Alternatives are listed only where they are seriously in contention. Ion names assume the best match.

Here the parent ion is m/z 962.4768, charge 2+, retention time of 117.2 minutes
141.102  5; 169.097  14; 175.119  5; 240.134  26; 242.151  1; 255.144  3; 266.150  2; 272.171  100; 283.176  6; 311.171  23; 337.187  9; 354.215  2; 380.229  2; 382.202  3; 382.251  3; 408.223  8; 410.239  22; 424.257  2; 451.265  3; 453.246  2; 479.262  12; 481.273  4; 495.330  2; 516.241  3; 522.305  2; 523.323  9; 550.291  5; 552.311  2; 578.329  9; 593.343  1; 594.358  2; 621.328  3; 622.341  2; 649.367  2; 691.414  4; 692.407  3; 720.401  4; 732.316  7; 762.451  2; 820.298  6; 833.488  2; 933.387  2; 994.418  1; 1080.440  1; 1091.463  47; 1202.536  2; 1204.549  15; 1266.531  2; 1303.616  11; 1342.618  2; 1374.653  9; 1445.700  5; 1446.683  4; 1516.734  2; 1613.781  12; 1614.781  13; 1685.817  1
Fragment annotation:
mz,ion
175.119,y1 +R
272.171,y2 +P
516.241,y4 +ED
732.316,y6 +TD
994.418,y8 +FD
1091.463,y9 +P
1204.549,y10 +I
1303.616,y11 +V
1374.653,y12 +A
1445.700,y13 +A
1516.734,y14 +A
1613.781,y15 +P
240.134,b3 +AAP
311.171,b4 +A
408.223,b5 +P
479.262,b6 +A
720.401,b9 +AAV
833.488,b10 +I
255.144,y2-NH3
283.176,a4
380.229,a5
451.265,a6
692.407,a9
141.102,internal-AP-CO
169.097,internal-AP
242.151,internal-AAV
266.150,internal-PAP
337.187,internal-APAP
410.239,internal-PAAAV
523.323,internal-PAAAVI
1614.781,y15 isotope
Candidate: AAPAPAAAVIPFDTDEDPR
Posterior probability: 98%
Molecular formula: C85H130N22O29 | Monoisotopic mass: 1922.9374 Da | Precursor mass error: +0.9 ppm | Matched intensity: 84% | Backbone bonds with an ion: 13 of 18 | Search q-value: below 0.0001

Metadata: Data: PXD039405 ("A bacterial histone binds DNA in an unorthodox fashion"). The sample: organism: Bdellovibrio bacteriovorus; material: cells; extract: whole cell extract; method: Q Exactive, HCD, 120 min gradient. The digestion used trypsin. Peptide fragmentation: HCD.